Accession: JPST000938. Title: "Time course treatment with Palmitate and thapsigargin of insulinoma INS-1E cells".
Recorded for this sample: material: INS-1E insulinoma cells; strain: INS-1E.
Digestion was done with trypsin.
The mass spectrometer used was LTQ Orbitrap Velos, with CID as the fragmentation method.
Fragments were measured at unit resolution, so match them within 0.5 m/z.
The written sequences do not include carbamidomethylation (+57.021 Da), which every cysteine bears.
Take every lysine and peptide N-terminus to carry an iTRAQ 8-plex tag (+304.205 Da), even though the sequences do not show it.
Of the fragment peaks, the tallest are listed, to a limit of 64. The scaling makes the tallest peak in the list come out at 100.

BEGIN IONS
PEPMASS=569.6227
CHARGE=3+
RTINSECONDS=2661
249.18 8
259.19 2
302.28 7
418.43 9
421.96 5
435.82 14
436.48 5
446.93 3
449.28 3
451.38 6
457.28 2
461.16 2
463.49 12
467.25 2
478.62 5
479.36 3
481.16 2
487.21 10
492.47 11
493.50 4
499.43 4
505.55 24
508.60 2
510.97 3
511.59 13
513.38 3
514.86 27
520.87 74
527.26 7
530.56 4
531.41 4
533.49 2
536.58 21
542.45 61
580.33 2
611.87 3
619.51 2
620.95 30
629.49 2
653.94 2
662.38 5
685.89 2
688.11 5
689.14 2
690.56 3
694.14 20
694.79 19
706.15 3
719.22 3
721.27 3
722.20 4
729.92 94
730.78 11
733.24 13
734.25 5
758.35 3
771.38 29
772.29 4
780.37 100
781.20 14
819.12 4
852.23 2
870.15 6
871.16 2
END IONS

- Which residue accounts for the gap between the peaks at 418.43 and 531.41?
  Observed difference: 112.98. Matching residue: leucine or isoleucine (L/I). Residue mass: 113.08.

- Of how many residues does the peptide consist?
  12 residues long.

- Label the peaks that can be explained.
  y2 249.18
y4 467.25
b1 418.43
b2 531.41
b4 733.24
b5^2+ 435.82
b6^2+ 492.47
b8^2+ 620.95
b9^2+ 694.14
b10^2+ 729.92
b11^2+ 780.37
b2-H2O 513.38
b11-H2O^2+ 771.38
b4 13C 734.25

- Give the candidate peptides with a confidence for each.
  - LLSDHIEQM[Oxidation]ATE [99%]